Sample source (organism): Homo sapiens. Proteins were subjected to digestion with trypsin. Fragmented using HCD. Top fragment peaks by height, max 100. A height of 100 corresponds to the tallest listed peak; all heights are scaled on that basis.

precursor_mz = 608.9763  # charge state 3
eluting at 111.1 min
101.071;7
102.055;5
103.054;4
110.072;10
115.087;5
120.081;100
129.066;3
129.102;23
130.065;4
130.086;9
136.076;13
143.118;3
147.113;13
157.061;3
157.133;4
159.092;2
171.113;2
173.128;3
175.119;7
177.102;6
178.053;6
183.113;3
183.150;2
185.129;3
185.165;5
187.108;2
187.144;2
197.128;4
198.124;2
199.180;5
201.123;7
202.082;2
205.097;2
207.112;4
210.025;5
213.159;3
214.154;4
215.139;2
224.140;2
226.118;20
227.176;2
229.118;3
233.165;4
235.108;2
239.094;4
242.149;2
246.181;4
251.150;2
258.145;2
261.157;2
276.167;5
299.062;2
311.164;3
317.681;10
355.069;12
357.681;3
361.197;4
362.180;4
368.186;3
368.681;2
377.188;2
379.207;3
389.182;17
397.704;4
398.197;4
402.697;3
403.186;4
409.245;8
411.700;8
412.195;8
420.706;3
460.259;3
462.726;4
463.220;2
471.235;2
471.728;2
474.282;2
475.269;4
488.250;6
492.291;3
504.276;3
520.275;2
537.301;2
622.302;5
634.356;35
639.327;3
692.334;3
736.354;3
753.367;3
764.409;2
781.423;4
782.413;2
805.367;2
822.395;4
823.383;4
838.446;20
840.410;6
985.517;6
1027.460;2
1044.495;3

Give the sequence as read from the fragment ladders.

The precursor appears at m/z 608.9763 with charge 3+; its neutral mass is 1823.907 Da.

y series, C-terminal residue first, counted from water plus a proton (19.018):
y1 147.113: +128.095 = K
y2 246.181: +99.068 = V
y3 409.245: +163.064 = Y
y4 537.301: +128.056 = Q
y5 634.356: +97.055 = P
y6 781.423: +147.067 = F
y7 838.446: +57.023 = G
y8 985.517: +147.071 = F
From the final y ion to the whole peptide (MH+): 839.40 = an unassigned stretch

b series, N-terminal end first, starting from the mass of a proton (1.007):
b2 242.149: +241.142 = a gap that fits L/I + Q (order open)
b3 379.207: +137.058 = H
b4 492.291: +113.084 = L/I
b5 639.327: +147.036 = M(+15.99)
b6 753.367: +114.040 = N
b7 840.410: +87.043 = S
b9 1044.495: +204.085 = a gap that fits F + G (order open)

From these steps alone: <241.142>HLM[Oxidation]NSFGFPQYVK. Mass does not tell L from I, so L stands for either.

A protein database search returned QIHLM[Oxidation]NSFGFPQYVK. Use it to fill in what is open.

241.142 Da is QI, whose residues add up to 241.143.
The peptide's calculated mass is 1823.903 Da.

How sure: high
Fragment assignments: a1 101.071; immonium H 110.072; immonium F 120.081; y1-H2O 129.102; y1-NH3 130.086; immonium Y 136.076; y1 147.113; int FG-CO 177.102; int PQ-CO 198.124; int NS 202.082; int FG 205.097; int SF-CO 207.112; a2 214.154; b2-H2O 224.140; int PQ 226.118; int SF 235.108; b2 242.149; y2 246.181; int IH 251.150; b5-H2O++ 311.164; y5++ 317.681; b3-H2O 361.197; b3-NH3 362.180; b6-H2O++ 368.186; b6++ 377.188; b3 379.207; int PQY 389.182; y3 409.245; b7-H2O++ 411.700; b7-NH3++ 412.195; b7++ 420.706; b4-H2O 474.282; b4-NH3 475.269; int PQYV 488.250; b4 492.291; y4-NH3 520.275; y4 537.301; b5-NH3 622.302; y5 634.356; b5 639.327; b6 753.367; y6 781.423; b7-H2O 822.395; b7-NH3 823.383; y7 838.446; b7 840.410; y8 985.517; b9-NH3 1027.460; b9 1044.495